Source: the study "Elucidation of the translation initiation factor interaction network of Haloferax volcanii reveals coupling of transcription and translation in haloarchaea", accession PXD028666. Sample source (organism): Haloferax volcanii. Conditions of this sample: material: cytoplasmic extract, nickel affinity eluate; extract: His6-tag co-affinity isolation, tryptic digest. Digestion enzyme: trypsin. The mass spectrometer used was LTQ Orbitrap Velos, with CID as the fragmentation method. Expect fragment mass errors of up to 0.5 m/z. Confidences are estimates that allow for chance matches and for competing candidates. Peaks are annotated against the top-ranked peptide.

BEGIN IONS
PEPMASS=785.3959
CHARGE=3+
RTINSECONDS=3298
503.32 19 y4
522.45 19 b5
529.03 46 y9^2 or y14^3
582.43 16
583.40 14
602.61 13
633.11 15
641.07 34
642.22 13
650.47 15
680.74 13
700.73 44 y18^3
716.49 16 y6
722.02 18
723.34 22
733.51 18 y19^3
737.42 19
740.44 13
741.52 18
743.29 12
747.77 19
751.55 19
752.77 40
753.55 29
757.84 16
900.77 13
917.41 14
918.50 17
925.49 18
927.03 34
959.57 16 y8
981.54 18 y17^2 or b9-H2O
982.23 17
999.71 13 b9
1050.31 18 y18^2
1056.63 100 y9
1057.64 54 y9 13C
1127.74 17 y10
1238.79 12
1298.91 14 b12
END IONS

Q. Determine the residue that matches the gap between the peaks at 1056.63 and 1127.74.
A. The two peaks differ by 71.11; this matches alanine (A), residue mass 71.04.

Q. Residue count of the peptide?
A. 21 amino acid residues.

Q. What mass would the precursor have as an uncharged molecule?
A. 2353.166 Da [(m/z − 1.00728) × 3].

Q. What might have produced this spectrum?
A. GVVHEFTKTVEAPNENVAQER, 99%

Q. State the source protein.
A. Large ribosomal subunit protein eL20 (rpl18a, A0A558GAD4), residues 14 to 34.